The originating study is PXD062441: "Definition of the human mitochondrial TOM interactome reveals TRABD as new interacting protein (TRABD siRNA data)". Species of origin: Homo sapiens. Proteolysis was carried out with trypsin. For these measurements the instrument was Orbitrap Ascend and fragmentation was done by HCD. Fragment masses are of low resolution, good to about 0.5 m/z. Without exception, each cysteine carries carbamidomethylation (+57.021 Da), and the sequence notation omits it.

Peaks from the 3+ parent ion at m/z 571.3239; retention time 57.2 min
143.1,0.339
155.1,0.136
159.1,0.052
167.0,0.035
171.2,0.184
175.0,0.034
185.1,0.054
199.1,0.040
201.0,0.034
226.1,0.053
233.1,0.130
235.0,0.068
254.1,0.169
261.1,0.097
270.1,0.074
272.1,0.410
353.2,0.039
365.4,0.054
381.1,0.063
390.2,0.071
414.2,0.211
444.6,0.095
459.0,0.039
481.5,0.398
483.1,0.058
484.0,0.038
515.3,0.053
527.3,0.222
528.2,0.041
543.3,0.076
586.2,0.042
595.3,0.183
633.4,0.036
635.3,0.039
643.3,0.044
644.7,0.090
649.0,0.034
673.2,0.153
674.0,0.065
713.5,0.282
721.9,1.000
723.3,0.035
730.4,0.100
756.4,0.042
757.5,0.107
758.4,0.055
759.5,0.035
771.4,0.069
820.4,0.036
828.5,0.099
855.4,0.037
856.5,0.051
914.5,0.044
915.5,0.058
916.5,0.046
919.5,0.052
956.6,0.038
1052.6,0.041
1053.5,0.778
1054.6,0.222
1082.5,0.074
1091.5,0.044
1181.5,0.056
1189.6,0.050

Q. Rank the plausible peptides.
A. AVVPGVK[+8.0142]PQDWISAAR[+10.0083] (prob. 0.99)

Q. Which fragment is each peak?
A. a2 (143.1), imm(W) (159.1), b2 (171.2), y1 (185.1), b3 (270.1), y4 (414.2), y13+++ (481.5), y5 (527.3), y5 iso1 (528.2), y10++ (595.3), y11++ (644.7), y12++ (673.2), y6 (713.5), y13++ (721.9), b8 (756.4), y14++ (771.4), y7 (828.5), y8 (956.6), y9 (1053.5), y9 iso1 (1054.6), y10 (1189.6)

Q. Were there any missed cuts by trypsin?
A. No missed sites.